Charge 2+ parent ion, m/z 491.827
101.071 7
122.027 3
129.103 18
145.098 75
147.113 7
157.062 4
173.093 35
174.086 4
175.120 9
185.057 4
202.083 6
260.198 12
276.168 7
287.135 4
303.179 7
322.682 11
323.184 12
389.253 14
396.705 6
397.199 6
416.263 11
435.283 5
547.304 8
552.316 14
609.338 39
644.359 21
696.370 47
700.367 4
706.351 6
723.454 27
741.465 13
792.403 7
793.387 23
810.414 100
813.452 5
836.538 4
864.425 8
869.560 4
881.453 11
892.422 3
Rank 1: IKLRPDLK
Reliability: probable
Alternative assignments: n/a
PTMs: none
Calculated mass: 981.6335 Da
Explained intensity: 15%
Observed mass: 981.639 Da
Stretches of unproven order: L3-D6
Peak identities: y1-18 at 129.103, y1 at 147.113, y2 at 260.198, y7^2 at 435.283, b6 at 723.454, y6 at 741.465, b7 at 836.538, y7 at 869.560

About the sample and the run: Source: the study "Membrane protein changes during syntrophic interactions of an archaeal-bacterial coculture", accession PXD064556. Species in the dataset: Nitratidesulfovibrio vulgaris str. Hildenborough and Methanococcus maripaludis S2. Sample conditions: material: whole cells; medium: CCMA medium, anaerobic, 37 °C; time: stationary phase. The peptides result from digestion with trypsin. Note that the data were acquired on Orbitrap Exploris 480 with HCD fragmentation.